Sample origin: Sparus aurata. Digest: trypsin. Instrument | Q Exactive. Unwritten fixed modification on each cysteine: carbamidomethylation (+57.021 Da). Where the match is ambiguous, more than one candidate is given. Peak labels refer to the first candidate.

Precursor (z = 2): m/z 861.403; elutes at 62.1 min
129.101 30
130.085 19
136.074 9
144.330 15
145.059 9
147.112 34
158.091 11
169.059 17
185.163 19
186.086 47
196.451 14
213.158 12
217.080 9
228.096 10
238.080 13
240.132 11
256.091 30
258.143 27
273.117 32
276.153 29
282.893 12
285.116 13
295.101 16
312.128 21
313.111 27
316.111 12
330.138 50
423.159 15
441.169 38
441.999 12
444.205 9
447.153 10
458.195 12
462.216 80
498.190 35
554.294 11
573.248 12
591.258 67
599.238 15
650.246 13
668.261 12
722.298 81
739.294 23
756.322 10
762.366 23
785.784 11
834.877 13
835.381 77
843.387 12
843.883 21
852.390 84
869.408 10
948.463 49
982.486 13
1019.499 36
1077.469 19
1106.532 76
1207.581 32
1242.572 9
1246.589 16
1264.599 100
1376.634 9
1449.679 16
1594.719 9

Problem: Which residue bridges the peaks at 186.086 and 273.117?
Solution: They sit 87.031 apart, and that matches serine (S) (residue mass 87.032).

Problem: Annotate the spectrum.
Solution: y1 +K = 147.112, y2 +E = 276.153, y4 +GE = 462.216, y5 +E = 591.258, y6 +M = 722.298, y7 +L = 835.381, y8 +L = 948.463, y9 +A = 1019.499, y10 +S = 1106.532, y11 +T = 1207.581, y12 +G = 1264.599, y14 +GQ = 1449.679, b2 +QG = 186.086, b3 +S = 273.117, b4 +G = 330.138, b5 +Q = 458.195, y1-H2O = 129.101, y1-NH3 = 130.085, y2-H2O = 258.143, y4-H2O = 444.205, y5-H2O = 573.248, y12-H2O = 1246.589, b2-NH3 = 169.059, b3-NH3 = 256.091, b4-H2O = 312.128, b4-NH3 = 313.111, b5-NH3 = 441.169, b6-NH3 = 498.190, b7-NH3 = 599.238, b9-H2O = 756.322, b10-H2O = 869.408, b11-H2O = 982.486, b13-H2O = 1242.572, a2 = 158.091, p-H2O++ = 852.390, int GS = 145.059, int EGE = 316.111, int MEGE = 447.153

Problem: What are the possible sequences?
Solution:
#1 QGSGQGTSALLMEGEEK - 0.99